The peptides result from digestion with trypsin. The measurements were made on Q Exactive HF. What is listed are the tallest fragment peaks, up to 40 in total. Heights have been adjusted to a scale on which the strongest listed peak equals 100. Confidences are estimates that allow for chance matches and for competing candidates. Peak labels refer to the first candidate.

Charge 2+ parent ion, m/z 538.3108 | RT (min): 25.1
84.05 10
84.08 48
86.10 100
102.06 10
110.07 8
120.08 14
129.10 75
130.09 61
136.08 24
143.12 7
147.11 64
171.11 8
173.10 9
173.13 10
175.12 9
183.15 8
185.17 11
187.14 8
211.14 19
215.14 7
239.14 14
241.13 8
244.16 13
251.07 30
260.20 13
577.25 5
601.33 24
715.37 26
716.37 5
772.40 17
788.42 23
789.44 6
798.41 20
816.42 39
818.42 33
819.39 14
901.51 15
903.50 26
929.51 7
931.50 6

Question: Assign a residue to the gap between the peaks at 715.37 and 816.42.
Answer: Observed 101.05, residue mass 101.05, matched to threonine (T).

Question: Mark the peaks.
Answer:
mz,ion
84.05,Imm-E-H2O
84.08,Imm-K-NH3
86.10,Imm-L/I
102.06,Imm-E
129.10,y1-H2O
130.09,y1-NH3
147.11,y1
187.14,int TL-CO
215.14,int TL
241.13,b2-NH3
260.20,y2
601.33,b5
715.37,b6
798.41,b7-H2O
816.42,b7
901.51,a8
929.51,b8

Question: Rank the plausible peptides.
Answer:
1. TRTLENTLK - firm